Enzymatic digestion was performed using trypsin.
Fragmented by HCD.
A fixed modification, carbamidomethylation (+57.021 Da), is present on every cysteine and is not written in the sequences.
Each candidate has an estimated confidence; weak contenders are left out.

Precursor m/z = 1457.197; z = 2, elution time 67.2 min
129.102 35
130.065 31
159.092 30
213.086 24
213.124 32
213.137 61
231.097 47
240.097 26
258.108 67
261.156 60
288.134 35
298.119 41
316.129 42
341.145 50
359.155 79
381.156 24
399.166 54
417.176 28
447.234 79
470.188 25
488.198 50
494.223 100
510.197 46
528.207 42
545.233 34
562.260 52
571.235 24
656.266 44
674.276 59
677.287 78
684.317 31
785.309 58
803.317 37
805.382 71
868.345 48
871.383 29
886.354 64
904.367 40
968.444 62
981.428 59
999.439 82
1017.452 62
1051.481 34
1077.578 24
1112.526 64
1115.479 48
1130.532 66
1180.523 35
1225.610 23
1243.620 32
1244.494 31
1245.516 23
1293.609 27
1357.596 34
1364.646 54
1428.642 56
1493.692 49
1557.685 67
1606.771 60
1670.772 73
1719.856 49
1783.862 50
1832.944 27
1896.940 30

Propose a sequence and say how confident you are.
EWTEQETLLLLEALEM[Oxidation]YKDDWNK
Certainty: firm
Competing matches: -

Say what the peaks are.
999.44 b8-H2O; 359.16 internal TEQ; 447.23 y3; 677.29 y5; 1670.77 y13; 805.38 y6; 1557.69 y12; 258.11 internal EQ; 1130.53 b9; 1112.53 b9-H2O; 886.35 b7-H2O; 968.44 y7; 1017.45 b8; 261.16 y2; 1606.77 y13-CH4SO; 674.28 b5; 785.31 b6-H2O; 1428.64 y11; 399.17 b3-H2O; 1364.65 y11-CH4SO; 562.26 y4; 341.15 internal TEQ-H2O; 488.20 internal TEQE; 1783.86 y14; 1493.69 y12-CH4SO; 1719.86 y14-CH4SO; 1115.48 y8; 231.10 internal TE; 656.27 b5-H2O; 528.21 b4-H2O; 316.13 b2; 298.12 b2-H2O; 904.37 b7; 803.32 b6; 288.13 a2; 1180.52 y9-CH4SO; 129.10 y1-H2O; 545.23 y4-NH3; 1357.60 y10; 1051.48 y8-CH4SO; 1243.62 b10; 1896.94 y15; 159.09 Imm-W; 417.18 b3; 1832.94 y15-CH4SO; 1293.61 y10-CH4SO; 240.10 internal EQ-H2O; 213.09 internal TE-H2O; 1225.61 b10-H2O

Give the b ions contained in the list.
b2, b3, b5, b6, b7, b8, b9 and b10.